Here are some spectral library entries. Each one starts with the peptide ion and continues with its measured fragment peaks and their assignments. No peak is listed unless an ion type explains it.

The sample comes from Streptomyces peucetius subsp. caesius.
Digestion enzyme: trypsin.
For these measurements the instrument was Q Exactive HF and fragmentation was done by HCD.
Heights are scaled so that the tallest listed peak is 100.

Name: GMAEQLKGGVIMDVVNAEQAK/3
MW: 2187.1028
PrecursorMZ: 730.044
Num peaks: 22
161.075 24 a2
189.069 32 b2
214.118 12 internal GGV
218.149 19 y2
328.199 17 y3-H2O
329.144 22 internal AEQ
346.209 21 y3
360.158 23 internal IMD
475.248 29 y4
546.289 34 y5
612.278 15 b6-H2O
630.292 25 b6
660.333 90 y6
759.401 100 y7
813.398 14 b16-NH3(2+)
858.463 23 y8
872.430 15 b9
971.496 61 b10
973.494 60 y9
1084.577 19 b11
1104.535 25 y10
1330.639 19 b13
Confidence in the match: 0.99

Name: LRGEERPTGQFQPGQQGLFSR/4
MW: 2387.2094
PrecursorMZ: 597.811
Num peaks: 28
171.113 26 internal GL
175.119 36 y1
186.088 10 internal GQ
253.165 12 b2-NH3
262.150 19 y2
283.140 24 internal QPG
392.192 12 y3-NH3
409.218 35 y3
456.255 11 b4
495.258 19 y9(2+)
498.765 17 b9(2+)
522.295 17 y4
562.293 12 y5-NH3
562.796 100 b10(2+)
579.327 86 y5
636.328 41 b11(2+)
690.358 16 y6-NH3
700.356 87 b12(2+)
707.382 39 y6
777.388 18 b14(2+)
777.893 21 b14(2+)+i
818.415 22 y7-NH3
835.438 14 y7
841.428 12 b15(2+)
841.925 15 b15(2+)+i
875.434 12 y8-NH3
892.463 17 y8
989.513 46 y9
Confidence in the match: 0.99

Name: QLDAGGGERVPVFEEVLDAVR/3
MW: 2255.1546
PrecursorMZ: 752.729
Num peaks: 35
169.134 28 internal VP-CO
171.113 16 internal AV
175.119 55 y1
186.088 27 internal AGG
197.129 72 internal VP
214.155 69 a2
224.140 30 b2-H2O
225.122 28 b2-NH3
242.150 21 b2
249.122 16 internal FE-CO
277.118 15 internal FE
339.166 34 b3-H2O
340.149 47 b3-NH3
345.225 100 y3
357.178 13 b3
410.202 15 b4-H2O
411.187 18 b4-NH3
434.200 11 b9-NH3(2+)
460.253 38 y4
573.338 50 y5
655.327 16 b13-NH3(2+)
672.408 48 y6
746.722 46 parent-H2O(3+)
801.449 40 y7
867.398 17 b9-NH3
886.472 29 y16(2+)
914.985 52 y17(2+)
930.490 27 y8
947.967 12 b18-NH3(2+)
950.500 48 y18(2+)
966.463 30 b10-NH3
1008.014 100 y19(2+)
1077.557 47 y9
1162.575 24 b12-NH3
1273.679 35 y11
Confidence in the match: 0.99

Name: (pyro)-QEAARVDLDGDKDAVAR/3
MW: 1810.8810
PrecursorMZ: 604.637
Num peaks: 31
158.092 10 y1-NH3
175.119 57 y1
213.087 7 a2
229.127 7 y2-NH3
241.081 7 b2
244.128 7 internal DK
246.156 33 y2
284.124 7 a3
286.142 5 internal LDG
312.119 9 b3
321.681 8 y6-NH3(2+)
330.197 21 y6(2+)
345.226 15 y3
416.216 14 y8(2+)
416.269 57 y4
513.280 7 y5-H2O
530.274 10 y10(2+)
531.289 100 y5
539.255 14 b5
598.963 7 parent-NH3(3+)
637.319 5 y12(2+)
659.388 19 y6
698.817 9 b13(2+)
753.355 59 b7
774.409 6 y7
831.431 11 y8
866.430 12 b8
946.461 8 y9
981.463 54 b9
1038.479 11 b10
1153.516 29 b11
Confidence in the match: 0.99

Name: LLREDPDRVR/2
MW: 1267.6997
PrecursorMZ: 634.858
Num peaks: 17
112.087 5 imm(R-NH3)
157.109 5 y1-H2O
175.120 23 y1
199.180 6 a2
227.176 4 b2
274.188 11 y2
321.687 4 y5(2+)
383.278 7 b3
430.291 19 y3
547.802 11 b9(2+)
624.361 38 y5-H2O
625.346 17 y5-NH3
625.851 65 parent-H2O(2+)
626.349 83 parent-NH3(2+)
627.346 100 b5
642.366 23 y5
839.429 16 b7
Confidence in the match: 0.99